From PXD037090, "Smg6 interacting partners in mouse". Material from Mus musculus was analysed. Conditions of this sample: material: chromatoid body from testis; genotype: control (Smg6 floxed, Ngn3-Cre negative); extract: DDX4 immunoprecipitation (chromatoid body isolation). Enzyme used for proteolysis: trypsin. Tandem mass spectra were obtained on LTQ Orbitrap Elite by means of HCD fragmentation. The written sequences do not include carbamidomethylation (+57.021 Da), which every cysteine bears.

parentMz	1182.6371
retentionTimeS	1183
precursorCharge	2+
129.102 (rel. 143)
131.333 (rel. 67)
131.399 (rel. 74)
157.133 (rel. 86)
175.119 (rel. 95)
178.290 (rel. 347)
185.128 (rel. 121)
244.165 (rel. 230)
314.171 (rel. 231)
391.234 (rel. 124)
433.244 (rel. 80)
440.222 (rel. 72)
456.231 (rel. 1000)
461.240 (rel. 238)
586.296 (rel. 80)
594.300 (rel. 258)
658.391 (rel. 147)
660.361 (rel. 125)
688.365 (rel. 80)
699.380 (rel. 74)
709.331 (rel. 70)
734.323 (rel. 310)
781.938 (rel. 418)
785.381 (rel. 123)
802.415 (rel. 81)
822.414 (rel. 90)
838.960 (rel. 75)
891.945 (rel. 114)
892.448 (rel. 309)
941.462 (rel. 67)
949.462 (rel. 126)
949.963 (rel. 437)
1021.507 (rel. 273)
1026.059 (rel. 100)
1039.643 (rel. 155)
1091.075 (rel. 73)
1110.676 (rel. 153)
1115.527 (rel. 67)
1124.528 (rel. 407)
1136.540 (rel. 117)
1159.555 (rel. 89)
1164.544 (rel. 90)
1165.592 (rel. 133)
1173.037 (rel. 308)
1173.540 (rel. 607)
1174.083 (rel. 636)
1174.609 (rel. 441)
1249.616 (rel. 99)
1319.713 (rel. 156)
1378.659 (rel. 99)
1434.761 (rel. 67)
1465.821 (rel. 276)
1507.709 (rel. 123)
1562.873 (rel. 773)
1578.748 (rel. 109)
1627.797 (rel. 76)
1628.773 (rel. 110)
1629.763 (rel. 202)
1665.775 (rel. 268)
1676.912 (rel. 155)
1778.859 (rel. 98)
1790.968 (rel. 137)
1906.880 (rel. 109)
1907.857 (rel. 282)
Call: AIEFLNNPPEEAPRKPGIFPK (prob. 99%)
Mass error: -1.7 ppm; Matched intensity: 31%; Precursor neutral mass: 2363.260 Da; Order not fixed by the main ion series: A1-I2, P9-E11, P13-K15, P16-I18, P20-K21
Assignments: y1-H2O = 129.102; a2 = 157.133; b2 = 185.128; y2 = 244.165; b3 = 314.171; y3 = 391.234; a4 = 433.244; b4 = 461.240; y6 = 658.391; b6 = 688.365; y14^2 = 781.938; b7-NH3 = 785.381; b7 = 802.415; y15^2 = 838.960; y18^2 = 1026.059; y9 = 1039.643; y10 = 1110.676; y13 = 1465.821; y14 = 1562.873; y15 = 1676.912; y16 = 1790.968